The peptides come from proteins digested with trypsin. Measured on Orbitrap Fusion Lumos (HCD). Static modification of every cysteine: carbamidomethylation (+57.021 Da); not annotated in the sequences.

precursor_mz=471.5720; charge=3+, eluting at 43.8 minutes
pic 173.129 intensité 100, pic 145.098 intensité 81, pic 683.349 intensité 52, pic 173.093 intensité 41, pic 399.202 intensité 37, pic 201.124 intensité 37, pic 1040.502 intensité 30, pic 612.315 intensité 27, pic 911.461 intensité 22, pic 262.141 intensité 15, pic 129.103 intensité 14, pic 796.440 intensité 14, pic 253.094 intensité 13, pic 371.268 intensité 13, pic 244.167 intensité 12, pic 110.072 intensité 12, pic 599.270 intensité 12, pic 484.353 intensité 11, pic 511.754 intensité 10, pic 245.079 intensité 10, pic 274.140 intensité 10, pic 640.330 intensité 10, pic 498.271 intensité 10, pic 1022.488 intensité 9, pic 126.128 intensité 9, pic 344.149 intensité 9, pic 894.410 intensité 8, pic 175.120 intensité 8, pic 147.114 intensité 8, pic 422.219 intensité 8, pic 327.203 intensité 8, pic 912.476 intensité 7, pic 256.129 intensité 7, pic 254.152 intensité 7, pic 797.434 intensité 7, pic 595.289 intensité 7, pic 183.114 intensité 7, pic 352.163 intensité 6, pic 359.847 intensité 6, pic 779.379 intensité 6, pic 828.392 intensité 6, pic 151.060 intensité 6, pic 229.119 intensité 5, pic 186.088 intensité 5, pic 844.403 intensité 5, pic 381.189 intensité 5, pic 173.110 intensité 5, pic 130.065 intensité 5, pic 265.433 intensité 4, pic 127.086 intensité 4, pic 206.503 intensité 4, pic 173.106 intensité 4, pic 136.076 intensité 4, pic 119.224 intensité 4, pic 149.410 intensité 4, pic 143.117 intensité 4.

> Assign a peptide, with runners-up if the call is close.
- TATVEDIANVHDK 0.99

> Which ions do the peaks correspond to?
110.07 = immonium H, 129.10 = y1-H2O, 145.10 = a2, 147.11 = y1, 173.09 = b2, 173.13 = internal-TV-CO, 183.11 = internal-TV-H2O, 186.09 = internal-AN, 201.12 = internal-TV, 229.12 = internal-VE, 245.08 = internal-ED, 253.09 = internal-HD, 256.13 = b3-H2O, 262.14 = y2, 274.14 = b3, 344.15 = internal-VED, 352.16 = internal-VHD, 381.19 = y3-H2O, 399.20 = y3, 422.22 = internal-ANVH, 498.27 = y4, 511.75 = y9-H2O²⁺, 595.29 = y5-NH3, 599.27 = b6-H2O, 612.32 = y5, 683.35 = y6, 796.44 = y7, 911.46 = y8, 1022.49 = y9-H2O, 1040.50 = y9

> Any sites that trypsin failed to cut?
No missed sites.

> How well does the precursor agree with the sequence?
The calculated m/z comes out at 471.5721, for an error of -0.1 ppm.